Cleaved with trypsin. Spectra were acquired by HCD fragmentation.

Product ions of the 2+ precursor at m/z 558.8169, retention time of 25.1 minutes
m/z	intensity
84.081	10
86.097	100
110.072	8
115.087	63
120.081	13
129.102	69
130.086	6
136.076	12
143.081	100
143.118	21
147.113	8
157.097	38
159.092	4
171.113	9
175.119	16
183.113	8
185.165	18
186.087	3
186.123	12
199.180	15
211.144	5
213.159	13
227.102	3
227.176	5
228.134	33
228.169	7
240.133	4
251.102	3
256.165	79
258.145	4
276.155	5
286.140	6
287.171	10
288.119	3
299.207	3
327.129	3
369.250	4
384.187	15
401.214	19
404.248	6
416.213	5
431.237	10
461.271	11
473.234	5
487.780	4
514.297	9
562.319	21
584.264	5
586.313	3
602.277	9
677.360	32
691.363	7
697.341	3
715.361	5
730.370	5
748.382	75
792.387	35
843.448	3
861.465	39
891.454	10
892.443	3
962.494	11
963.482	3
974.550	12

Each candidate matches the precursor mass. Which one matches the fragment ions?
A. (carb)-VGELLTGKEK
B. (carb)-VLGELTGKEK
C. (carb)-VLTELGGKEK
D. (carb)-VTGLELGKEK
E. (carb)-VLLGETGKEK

Answer: E
Matched b and y ions by option: 8 for A, 11 for B, 10 for C, 7 for D and 14 for E.

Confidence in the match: firm
Peak assignments:
mz,ion
84.081,imm K-NH3
86.097,imm L/I
115.087,a1+
129.102,y1-H2O+
130.086,y1-NH3+
143.081,b1+
143.118,internal LG-CO
147.113,y1+
171.113,internal LG
186.123,internal GK
199.180,internal LL-CO
227.176,internal LL
228.169,a2+
256.165,b2+
258.145,y2-H2O+
276.155,y2+
287.171,internal TGK
288.119,internal GET
369.250,b3+
404.248,y3+
416.213,internal ETGK
431.237,y8++
461.271,y4+
487.780,y9++
562.319,y5+
691.363,y6+
730.370,y7-H2O+
748.382,y7+
843.448,y8-H2O+
861.465,y8+
974.550,y9+